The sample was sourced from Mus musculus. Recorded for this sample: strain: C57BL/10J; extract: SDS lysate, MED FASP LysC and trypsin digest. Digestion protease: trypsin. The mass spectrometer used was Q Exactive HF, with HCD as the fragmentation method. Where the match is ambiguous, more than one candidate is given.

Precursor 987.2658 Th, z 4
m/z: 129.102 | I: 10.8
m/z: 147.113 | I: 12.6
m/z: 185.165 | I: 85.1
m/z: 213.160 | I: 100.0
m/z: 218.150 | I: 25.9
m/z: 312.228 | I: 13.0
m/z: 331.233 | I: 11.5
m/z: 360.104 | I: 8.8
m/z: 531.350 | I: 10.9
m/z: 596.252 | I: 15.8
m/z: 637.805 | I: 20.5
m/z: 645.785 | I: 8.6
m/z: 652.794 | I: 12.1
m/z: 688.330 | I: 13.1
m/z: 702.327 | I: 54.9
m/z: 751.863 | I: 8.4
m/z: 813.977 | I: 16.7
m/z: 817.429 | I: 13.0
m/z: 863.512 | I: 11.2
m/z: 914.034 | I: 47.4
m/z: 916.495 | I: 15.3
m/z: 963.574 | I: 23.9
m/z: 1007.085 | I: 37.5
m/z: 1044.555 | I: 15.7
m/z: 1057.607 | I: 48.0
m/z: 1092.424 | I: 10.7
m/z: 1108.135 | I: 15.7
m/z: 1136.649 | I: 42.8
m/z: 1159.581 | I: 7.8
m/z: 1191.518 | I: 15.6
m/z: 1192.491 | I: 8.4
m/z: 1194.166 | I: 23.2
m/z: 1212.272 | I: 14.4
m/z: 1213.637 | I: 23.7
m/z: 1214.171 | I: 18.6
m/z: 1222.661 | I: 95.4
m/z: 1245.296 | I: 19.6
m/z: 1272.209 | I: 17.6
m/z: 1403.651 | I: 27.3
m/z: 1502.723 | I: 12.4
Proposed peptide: VLVDM(ox)SRVQDDEVGDGTTSVTVLAAELLREAESLIAK (0.99)
Formula: C167H285N45O62S | Calculated monoisotopic mass: 3945.0252 Da | Error: +2.2 ppm | Matched intensity: 89% | Backbone bonds with an ion: 22 of 36 | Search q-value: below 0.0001 | Protein: T-complex protein 1 subunit beta (Cct2, P80314) | Protein positions: 83-119 | Taxon: Mus musculus | Stretches of unproven order: V1-L2, D4-R7, L23-E32, S33-L34
What each peak is: [(129.10, "y1-H2O"), (147.11, "y1"), (185.17, "a2"), (213.16, "b2"), (218.15, "y2"), (312.23, "b3"), (331.23, "y3"), (360.10, "DDE internal"), (531.35, "y5"), (637.81, "b11++"), (702.33, "b12++"), (751.86, "b13++"), (813.98, "y15++"), (817.43, "b7"), (863.51, "y16++"), (914.03, "y17++"), (916.50, "b8"), (963.57, "y18++"), (1007.09, "y19++"), (1044.56, "b9"), (1057.61, "y20++"), (1108.14, "y21++"), (1136.65, "y22++"), (1159.58, "b10"), (1194.17, "y23++"), (1212.27, "y34+++"), (1214.17, "y24-NH3++"), (1222.66, "y24++"), (1245.30, "y35+++"), (1272.21, "y25++"), (1403.65, "b12"), (1502.72, "b13")]